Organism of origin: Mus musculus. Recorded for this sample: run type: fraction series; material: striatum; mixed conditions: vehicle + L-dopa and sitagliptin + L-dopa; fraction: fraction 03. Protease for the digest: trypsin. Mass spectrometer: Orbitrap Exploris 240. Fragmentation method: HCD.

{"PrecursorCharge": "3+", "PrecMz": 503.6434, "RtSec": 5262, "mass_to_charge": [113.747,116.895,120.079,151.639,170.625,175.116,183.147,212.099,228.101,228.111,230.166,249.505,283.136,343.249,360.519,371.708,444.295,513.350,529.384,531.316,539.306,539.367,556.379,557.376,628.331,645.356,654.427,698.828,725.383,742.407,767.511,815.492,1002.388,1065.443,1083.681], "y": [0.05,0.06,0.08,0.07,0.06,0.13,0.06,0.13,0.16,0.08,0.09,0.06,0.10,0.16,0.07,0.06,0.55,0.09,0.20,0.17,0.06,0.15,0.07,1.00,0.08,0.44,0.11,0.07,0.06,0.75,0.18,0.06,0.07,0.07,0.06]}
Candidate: [TMT6plex]-ITIPLPNAALTR (confidence 0.99)
PTMs: a TMT 6/10/11-plex tag on the N-terminus
Monoisotopic mass: 1507.9289 Da
Share of listed intensity explained: 77%
Cleavages seen: 8 of 11
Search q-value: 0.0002
Protein's organism: Mus musculus
Order not shown by the fragments: A8-T11
Labelled peaks:
mz,ion
557.376,b3
742.407,y7
444.295,b2
645.356,y6
529.384,a3
767.511,b5
531.316,y5
343.249,b1
539.367,b3-18
175.116,y1
212.099,int PN
654.427,b4
283.136,int PNA
230.166,intact tag
628.331,y6-17
371.708,y7^2
725.383,y7-17